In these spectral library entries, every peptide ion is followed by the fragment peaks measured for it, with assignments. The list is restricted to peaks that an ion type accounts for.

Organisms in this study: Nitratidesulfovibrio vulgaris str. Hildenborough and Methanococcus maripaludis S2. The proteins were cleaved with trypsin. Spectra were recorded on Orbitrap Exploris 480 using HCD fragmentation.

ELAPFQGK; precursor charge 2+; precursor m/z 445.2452
647.354/0.479 = y6
576.316/1.000 = y5
479.263/0.308 = y4
430.209/0.041 = PFQG internal
373.188/0.177 = PFQ internal
332.194/0.188 = y3
324.180/0.077 = y6^2
315.167/0.115 = y3-17
314.183/0.104 = y3-18
288.662/0.837 = y5^2
276.134/0.039 = FQ internal
245.129/0.060 = PF internal
243.135/0.193 = b2
225.125/0.098 = b2-18
217.135/0.071 = PF-28 internal
215.140/0.513 = a2
204.135/0.097 = y2
169.098/0.040 = AP internal
129.103/0.083 = y1-18
120.081/0.065 = immonium F
102.056/0.038 = a1
101.071/0.039 = immonium Q
Estimated confidence: 99%

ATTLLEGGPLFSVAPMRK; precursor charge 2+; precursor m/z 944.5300
1501.832/0.278 = y14
1388.741/0.714 = y13
1259.698/1.000 = y12
1202.679/0.345 = y11
1145.655/0.480 = y10
936.007/0.158 = p-17^2
935.520/0.320 = y8
858.982/0.122 = y16^2 iso1
858.483/0.105 = y16^2
807.956/0.070 = y15^2
788.449/0.380 = y7
751.416/0.131 = y14^2
725.390/0.075 = b8-18
701.412/0.081 = y6
630.347/0.081 = y12^2
611.346/0.080 = b6-18
602.347/0.373 = y5
593.333/0.075 = y11-17^2
531.310/0.508 = y4
500.310/0.132 = b5
482.303/0.123 = b5-18
387.226/0.359 = b4
369.215/0.423 = b4-18
359.230/0.151 = a4
274.142/0.165 = b3
256.130/0.487 = b3-18
215.141/0.117 = TL internal
187.145/0.079 = TL-28 internal
147.114/0.077 = y1
129.103/0.310 = y1-18
120.081/0.115 = immonium F
Estimated confidence: 99%

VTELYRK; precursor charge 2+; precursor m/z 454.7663
809.455/0.830 = y6
792.433/0.041 = y6-17
791.441/0.060 = y6-18
708.407/1.000 = y5
691.383/0.040 = y5-17
690.398/0.057 = y5-18
579.363/0.461 = y4
562.304/0.037 = ELYR internal
466.279/0.227 = y3
445.759/0.085 = p-18^2
405.231/0.553 = y6^2
396.225/0.048 = y6-18^2
354.706/0.062 = y5^2
345.702/0.131 = y5-18^2
312.156/0.092 = b3-18
231.099/0.079 = TE internal
203.103/0.057 = TE-28 internal
201.124/0.196 = b2
183.114/0.108 = b2-18
173.129/0.341 = a2
147.114/0.041 = y1
136.077/0.034 = immonium Y
129.103/0.201 = y1-18
Estimated confidence: 99%